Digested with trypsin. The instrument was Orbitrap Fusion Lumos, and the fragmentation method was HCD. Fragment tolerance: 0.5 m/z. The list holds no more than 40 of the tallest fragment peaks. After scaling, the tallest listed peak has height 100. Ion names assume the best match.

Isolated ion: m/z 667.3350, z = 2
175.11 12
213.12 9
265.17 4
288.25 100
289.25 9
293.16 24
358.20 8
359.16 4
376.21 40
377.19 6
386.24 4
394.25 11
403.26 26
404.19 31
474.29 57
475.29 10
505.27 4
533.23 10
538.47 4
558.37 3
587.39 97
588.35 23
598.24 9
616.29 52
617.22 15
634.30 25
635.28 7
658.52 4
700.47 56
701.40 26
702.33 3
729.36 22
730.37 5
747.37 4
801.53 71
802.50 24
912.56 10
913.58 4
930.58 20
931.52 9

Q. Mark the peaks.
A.
  175.11 y(1) +R
  288.25 y(2) +I
  403.26 y(3) +D
  474.29 y(4) +A
  587.39 y(5) +L
  700.47 y(6) +L
  801.53 y(7) +T
  930.58 y(8) +E
  404.19 b(3) +(pyro)-QEY
  533.23 b(4) +E
  634.30 b(5) +T
  747.37 b(6) +L
  931.52 b(8) +LA
  912.56 y(8)-H2O
  538.47 y(9)-H2O++
  616.29 b(5)-H2O
  729.36 b(6)-H2O
  213.12 a(2)
  376.21 a(3)
  505.27 a(4)
  658.52 p-H2O++
  475.29 y(4) 13C
  588.35 y(5) 13C
  635.28 b(5) 13C
  701.40 y(6) 13C
  802.50 y(7) 13C

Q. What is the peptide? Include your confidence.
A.
* (pyro)-QEYETLLADIR 99%

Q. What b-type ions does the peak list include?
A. b3, b4, b5, b6 and b8.

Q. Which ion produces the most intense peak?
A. m/z: 288.25 | Ion: y(2) | Description: the last 2 residues (IR), charge 1+

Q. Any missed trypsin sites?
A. No, none.